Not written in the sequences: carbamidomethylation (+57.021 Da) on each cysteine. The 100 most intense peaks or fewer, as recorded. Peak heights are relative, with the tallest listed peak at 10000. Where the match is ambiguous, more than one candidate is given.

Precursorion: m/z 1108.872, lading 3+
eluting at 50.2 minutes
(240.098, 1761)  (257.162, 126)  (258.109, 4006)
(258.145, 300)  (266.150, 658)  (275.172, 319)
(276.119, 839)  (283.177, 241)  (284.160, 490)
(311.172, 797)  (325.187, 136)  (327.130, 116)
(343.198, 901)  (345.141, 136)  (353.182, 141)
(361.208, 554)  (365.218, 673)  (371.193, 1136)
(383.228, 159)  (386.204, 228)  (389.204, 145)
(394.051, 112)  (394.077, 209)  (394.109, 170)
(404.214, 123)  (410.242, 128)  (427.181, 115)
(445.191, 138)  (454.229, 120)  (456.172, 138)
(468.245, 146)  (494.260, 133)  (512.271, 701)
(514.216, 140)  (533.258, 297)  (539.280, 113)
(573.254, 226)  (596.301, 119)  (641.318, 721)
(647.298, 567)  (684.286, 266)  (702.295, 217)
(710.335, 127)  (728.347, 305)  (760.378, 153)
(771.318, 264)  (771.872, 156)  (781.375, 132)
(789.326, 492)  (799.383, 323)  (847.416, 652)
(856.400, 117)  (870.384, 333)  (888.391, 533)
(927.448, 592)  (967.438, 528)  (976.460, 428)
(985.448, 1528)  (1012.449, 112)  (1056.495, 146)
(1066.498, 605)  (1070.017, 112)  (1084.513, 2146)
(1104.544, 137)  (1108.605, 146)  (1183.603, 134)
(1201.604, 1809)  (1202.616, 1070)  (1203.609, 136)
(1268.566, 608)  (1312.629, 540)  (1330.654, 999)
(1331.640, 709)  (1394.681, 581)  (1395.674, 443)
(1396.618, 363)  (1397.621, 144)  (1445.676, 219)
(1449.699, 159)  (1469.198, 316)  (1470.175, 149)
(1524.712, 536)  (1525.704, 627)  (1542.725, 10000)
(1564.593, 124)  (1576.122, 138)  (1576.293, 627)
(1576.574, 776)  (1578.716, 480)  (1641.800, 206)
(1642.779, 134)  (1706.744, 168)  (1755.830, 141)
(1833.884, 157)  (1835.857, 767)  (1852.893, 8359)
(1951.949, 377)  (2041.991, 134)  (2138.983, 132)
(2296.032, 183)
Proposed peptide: TSSIPVSVEESAGEVPNVPDEPKESINEEQK
Est. probability: 99%
Other possibilities: n/a
Calculated mass: 3323.5893 Da
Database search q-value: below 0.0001
Precursor neutral mass: 3323.594 Da
Stretches of unproven order: T1-S3, P5-E14, Q30-K31
What each peak is: y2-18 (257.162) | b3-18 (258.109) | y2-17 (258.145) | int. PVS-18 (266.150) | y2 (275.172) | b3 (276.119) | int. PVS (284.160) | int. VPN (311.172) | int. ESAG (345.141) | a4 (361.208) | b4-18 (371.193) | int. PVSV (383.228) | y3-18 (386.204) | b4 (389.204) | y3 (404.214) | int. VPNV (410.242) | int. SVEE (445.191) | b5-18 (468.245) | int. PVSVE (512.271) | y4 (533.258) | int. PVSVEE (641.318) | y5 (647.298) | y6 (760.378) | y13^2+ (771.872) | y7 (847.416) | y8 (976.460) | y9 (1104.544) | y10-18 (1183.603) | y10 (1201.604) | y10 M+1 (1202.616) | y11-18 (1312.629) | y11 (1330.654) | y12 (1445.676) | y13-18 (1524.712) | b29^2+ (1525.704) | y13 (1542.725) | y14 (1641.800) | y15 (1755.830) | y16-17 (1835.857) | y16 (1852.893) | y17 (1951.949)

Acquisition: The sample analysed here came from Schistosoma mansoni. Experimental condition: material: esophageal fragment; time: adult, 45 days after mouse infection. Digestion was done with trypsin.